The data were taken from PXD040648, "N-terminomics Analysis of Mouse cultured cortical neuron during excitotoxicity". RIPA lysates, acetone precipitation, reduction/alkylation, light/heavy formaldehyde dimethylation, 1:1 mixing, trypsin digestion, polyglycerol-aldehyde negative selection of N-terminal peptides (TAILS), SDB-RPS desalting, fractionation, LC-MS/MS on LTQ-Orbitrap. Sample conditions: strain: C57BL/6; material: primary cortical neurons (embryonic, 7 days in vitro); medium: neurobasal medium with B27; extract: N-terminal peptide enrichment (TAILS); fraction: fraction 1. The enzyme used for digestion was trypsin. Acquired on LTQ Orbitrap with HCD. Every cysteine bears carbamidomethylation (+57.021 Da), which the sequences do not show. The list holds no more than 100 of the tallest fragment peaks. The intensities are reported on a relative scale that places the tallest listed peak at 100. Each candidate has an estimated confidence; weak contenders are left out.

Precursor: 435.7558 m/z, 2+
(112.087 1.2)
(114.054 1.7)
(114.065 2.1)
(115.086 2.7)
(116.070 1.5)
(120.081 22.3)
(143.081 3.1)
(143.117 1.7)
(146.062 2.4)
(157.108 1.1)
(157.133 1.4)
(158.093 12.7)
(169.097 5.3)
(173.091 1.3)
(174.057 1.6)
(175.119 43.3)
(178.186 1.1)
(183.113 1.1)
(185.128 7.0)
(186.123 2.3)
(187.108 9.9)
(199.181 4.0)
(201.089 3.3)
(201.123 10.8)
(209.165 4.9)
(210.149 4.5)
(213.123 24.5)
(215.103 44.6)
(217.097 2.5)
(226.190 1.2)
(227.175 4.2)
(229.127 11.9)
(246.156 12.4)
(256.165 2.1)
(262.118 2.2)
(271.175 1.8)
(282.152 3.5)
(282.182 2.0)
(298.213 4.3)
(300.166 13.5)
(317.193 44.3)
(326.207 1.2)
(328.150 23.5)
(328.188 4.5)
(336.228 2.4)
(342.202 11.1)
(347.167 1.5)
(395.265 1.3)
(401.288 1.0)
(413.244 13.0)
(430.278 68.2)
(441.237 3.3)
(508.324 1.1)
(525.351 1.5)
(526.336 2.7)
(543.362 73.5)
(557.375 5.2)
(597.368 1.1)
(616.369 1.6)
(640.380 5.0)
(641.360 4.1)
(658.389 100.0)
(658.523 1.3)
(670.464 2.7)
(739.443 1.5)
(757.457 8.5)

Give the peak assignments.
175.119  y1 +R
246.156  y2 +A
317.193  y3 +A
430.278  y4 +L
543.362  y5 +L
658.389  y6 +D
757.457  y7 +V
114.054  b1 +[+42.0106]-A
213.123  b2 +V
328.150  b3 +D
441.237  b4 +L
157.108  y1-18
158.093  y1-17
229.127  y2-17
300.166  y3-17
526.336  y5-17
640.380  y6-18
641.360  y6-17
739.443  y7-18
185.128  a2
115.086  internal-AA-28
143.081  internal-AA
187.108  internal-VD-28
199.181  internal-LL-28
215.103  internal-VD
227.175  internal-LL
256.165  internal-LAA
298.213  internal-LLA
328.188  internal-VDL
342.202  internal-DLL
112.087  immonium R-17

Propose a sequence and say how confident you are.
* [+42.0106]-AVDLLAAR	confident

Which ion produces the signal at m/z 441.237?
Peak at m/z 441.237, assigned b4: the first 4 residues (AVDL), charge 1+.

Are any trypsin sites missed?
No.